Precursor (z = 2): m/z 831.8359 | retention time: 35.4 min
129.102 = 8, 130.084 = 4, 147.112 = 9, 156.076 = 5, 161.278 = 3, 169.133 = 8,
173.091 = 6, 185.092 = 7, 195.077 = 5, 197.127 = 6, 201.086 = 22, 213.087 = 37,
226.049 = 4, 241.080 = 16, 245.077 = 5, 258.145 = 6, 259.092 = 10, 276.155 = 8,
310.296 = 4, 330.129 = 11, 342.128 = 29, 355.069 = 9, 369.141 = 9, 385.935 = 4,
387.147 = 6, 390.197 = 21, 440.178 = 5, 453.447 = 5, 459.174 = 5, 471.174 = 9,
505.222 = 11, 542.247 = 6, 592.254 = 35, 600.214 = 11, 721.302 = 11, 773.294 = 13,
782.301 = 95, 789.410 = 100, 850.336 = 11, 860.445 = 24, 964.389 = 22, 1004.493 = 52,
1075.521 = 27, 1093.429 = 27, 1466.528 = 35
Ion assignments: 147.112 (y1), 276.155 (y2), 390.197 (y3), 505.222 (y4), 592.254 (y5), 721.302 (y6), 850.336 (y7), 964.389 (y8), 1093.429 (y9), 1466.528 (y12), 782.301 (y13++), 197.127 (b2), 129.102 (y1-H2O), 130.084 (y1-NH3), 258.145 (y2-H2O), 773.294 (y13-H2O++), 169.133 (a2), 185.092 (int PD-CO), 213.087 (int PD), 241.080 (int EE-H2O), 245.077 (int DE), 259.092 (int EE), 342.128 (int PDE), 471.174 (int PDEE), 600.214 (int PDEEE)
Best match: VPDEEENEESDNEK
P(correct): 0.99
Alternative assignments: nothing close
Theoretical neutral mass: 1661.6540 Da
Error: +1.9 ppm
Share of listed intensity explained: 59%
From protein: DNA topoisomerase 2-alpha (TOP2A, P11388)
Location: 1097-1110
Order not shown by the fragments: D3-E5
Probably mixed in: AEEEQAGSAPGAGSTATK, 2+, precursor 831.38. Ions: 201.086 (b2), 330.129 (b3), 459.174 (b4), 789.410 (y9), 860.445 (y10), 1004.493 (y12)

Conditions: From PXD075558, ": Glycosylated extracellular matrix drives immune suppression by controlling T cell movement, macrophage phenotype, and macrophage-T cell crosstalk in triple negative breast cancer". Source species: Homo sapiens. The digest was prepared with trypsin. The measurements were made on Q Exactive.